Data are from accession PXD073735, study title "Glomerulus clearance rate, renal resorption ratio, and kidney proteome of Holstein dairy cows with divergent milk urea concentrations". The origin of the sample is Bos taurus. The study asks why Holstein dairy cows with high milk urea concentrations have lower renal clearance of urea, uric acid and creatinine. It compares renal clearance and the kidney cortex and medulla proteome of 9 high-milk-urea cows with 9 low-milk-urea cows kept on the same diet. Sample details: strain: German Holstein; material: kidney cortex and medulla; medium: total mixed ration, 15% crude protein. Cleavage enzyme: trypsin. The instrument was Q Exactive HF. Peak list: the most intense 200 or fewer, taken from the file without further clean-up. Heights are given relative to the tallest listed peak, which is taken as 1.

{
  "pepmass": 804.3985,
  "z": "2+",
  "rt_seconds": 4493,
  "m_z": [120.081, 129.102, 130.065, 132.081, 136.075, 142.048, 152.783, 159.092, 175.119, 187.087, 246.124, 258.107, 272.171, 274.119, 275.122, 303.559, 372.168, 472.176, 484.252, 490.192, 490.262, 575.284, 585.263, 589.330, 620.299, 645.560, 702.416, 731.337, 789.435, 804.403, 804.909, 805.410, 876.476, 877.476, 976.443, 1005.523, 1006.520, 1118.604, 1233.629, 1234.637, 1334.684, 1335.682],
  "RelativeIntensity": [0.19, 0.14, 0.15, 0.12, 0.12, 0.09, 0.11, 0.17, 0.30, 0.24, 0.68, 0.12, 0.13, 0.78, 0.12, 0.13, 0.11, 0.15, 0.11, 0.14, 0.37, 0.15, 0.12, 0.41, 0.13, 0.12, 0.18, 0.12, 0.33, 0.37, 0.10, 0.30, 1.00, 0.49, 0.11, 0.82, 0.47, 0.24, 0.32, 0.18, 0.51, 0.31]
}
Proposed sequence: SWTDLESSIVSVER (0.99)
Mods: none
Chemical formula: C69H110N18O26
Monoisotopic mass: 1606.7839 Da
Neutral mass: 1606.782 Da
Assigned peaks:
175.119,y1
490.262,y4
589.330,y5
702.416,y6
789.435,y7
876.476,y8
1005.523,y9
1118.604,y10
1233.629,y11
1334.684,y12
274.119,b2
490.192,b4
472.176,b4-H2O
585.263,b5-H2O
246.124,a2
804.403,parent^2
159.092,imm. W
275.122,b2+i
804.909,parent^2+i
877.476,y8+i
1006.520,y9+i
1234.637,y11+i
1335.682,y12+i